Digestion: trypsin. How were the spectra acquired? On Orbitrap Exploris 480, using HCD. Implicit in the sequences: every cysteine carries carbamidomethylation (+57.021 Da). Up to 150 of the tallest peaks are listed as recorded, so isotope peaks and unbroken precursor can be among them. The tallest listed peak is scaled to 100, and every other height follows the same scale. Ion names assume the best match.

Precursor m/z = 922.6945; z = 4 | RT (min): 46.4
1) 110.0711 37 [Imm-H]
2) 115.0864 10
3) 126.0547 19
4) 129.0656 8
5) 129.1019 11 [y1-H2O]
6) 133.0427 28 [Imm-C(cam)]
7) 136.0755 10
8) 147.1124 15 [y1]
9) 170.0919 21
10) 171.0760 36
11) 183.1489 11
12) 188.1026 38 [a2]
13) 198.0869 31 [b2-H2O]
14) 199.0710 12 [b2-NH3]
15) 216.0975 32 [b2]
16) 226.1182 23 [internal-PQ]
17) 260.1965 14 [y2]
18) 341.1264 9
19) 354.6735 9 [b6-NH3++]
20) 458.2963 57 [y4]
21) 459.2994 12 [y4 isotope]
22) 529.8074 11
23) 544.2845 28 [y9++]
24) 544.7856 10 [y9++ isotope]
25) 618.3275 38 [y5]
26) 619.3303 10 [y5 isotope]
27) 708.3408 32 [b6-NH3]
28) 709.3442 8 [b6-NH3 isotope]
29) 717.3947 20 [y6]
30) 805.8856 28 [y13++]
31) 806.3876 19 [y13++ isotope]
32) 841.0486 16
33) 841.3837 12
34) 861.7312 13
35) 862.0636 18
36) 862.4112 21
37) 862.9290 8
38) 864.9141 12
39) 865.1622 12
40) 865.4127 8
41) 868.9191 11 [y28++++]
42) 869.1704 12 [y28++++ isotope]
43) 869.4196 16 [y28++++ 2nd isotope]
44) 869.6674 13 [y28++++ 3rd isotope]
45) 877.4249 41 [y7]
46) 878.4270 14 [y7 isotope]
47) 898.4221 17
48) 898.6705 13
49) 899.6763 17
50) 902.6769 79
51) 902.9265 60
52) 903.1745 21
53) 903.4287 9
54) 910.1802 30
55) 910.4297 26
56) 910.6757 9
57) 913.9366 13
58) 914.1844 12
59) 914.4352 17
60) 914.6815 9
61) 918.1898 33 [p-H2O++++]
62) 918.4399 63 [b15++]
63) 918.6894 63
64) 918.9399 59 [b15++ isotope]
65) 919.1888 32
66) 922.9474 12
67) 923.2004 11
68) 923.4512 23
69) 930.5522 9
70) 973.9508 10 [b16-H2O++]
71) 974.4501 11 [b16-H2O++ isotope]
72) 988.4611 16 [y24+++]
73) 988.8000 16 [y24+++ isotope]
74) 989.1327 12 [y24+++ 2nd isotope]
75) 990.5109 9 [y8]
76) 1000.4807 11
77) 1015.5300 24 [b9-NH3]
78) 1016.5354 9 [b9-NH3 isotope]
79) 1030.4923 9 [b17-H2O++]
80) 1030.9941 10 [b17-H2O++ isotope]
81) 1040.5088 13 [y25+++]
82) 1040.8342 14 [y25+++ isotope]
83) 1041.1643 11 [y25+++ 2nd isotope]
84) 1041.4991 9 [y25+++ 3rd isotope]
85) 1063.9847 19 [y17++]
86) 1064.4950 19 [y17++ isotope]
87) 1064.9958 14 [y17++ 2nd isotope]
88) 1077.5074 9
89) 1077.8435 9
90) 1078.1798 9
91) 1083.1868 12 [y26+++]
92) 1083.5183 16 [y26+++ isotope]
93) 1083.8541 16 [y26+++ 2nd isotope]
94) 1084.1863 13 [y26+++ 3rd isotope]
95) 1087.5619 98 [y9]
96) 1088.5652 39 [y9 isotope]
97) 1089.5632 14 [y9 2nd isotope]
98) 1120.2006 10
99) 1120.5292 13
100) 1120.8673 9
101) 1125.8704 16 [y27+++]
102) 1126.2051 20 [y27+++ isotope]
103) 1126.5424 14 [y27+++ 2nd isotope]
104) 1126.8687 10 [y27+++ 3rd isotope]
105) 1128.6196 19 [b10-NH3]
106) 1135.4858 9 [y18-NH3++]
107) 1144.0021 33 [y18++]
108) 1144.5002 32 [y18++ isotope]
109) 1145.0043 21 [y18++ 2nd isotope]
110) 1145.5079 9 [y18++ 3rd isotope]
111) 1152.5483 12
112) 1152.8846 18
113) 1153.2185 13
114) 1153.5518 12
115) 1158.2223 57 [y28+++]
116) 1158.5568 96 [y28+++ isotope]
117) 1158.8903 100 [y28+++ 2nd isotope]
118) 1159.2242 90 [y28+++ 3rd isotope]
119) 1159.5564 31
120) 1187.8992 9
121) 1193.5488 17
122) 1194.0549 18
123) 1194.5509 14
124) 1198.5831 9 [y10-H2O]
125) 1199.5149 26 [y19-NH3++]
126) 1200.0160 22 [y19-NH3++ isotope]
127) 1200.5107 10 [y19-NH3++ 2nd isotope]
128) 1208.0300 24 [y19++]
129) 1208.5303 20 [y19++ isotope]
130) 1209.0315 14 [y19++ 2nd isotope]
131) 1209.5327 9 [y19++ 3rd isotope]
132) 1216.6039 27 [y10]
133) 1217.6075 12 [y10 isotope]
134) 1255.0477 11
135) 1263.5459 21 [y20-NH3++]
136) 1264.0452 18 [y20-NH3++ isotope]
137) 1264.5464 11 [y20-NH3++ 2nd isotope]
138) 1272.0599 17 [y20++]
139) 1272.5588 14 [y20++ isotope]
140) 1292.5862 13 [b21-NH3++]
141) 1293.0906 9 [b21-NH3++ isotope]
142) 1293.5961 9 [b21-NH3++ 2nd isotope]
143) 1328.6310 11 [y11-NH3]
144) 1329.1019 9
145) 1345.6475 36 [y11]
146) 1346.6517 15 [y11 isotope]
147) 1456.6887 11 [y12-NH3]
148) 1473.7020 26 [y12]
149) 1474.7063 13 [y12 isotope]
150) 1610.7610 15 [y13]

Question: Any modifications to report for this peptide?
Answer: No modifications to list.

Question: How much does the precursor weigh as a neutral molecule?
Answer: 3686.749 Da [(m/z − 1.00728) × 4].

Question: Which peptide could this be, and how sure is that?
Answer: QSPQQRPPLLQQCCNELHQEEPLCVCPTLK (0.99)